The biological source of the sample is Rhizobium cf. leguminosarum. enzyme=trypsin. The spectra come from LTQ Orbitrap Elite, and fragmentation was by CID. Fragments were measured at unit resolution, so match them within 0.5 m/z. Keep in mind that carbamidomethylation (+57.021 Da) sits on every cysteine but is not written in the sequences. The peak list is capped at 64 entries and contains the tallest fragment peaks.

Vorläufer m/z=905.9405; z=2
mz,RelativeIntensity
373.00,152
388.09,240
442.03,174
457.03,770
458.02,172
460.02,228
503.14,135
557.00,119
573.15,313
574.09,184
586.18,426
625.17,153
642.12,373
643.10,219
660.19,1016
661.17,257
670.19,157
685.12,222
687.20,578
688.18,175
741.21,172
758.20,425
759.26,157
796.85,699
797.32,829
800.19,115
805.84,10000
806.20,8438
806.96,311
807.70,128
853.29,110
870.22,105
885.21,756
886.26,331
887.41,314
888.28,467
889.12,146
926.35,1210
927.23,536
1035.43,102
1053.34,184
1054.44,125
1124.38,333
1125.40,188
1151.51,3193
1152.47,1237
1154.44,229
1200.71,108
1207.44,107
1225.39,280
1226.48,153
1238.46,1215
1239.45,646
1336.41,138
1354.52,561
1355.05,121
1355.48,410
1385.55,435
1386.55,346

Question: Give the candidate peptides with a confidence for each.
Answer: AEPQFSPQPAATEPNAR (confidence 99%)

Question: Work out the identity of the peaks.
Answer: 457.03 (y4); 458.02 (y4 isotope); 573.15 (b5); 586.18 (y5); 642.12 (b6-H2O); 660.19 (b6); 661.17 (b6 isotope); 687.20 (y6); 688.18 (y6 isotope); 758.20 (y7); 759.26 (y7 isotope); 796.85 (y15-H2O 2+); 805.84 (y15 2+); 885.21 (b8); 886.26 (b8 isotope); 926.35 (y9); 927.23 (y9 isotope); 1053.34 (b10); 1124.38 (b11); 1125.40 (b11 isotope); 1151.51 (y11); 1152.47 (y11 isotope); 1225.39 (b12); 1226.48 (b12 isotope); 1238.46 (y12); 1239.45 (y12 isotope); 1354.52 (b13); 1385.55 (y13); 1386.55 (y13 isotope)

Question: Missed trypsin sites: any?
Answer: No, none.

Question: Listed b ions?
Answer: b5, b6, b8, b10, b11, b12 and b13.

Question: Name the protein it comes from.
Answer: DNA mismatch repair protein MutL (mutL, A0A7Y2RB04, Rhizobium laguerreae), residues 392 to 408.

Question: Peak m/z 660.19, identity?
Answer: At m/z 660.19 the ion is b6, which denotes the first 6 residues (AEPQFS), charge 1+.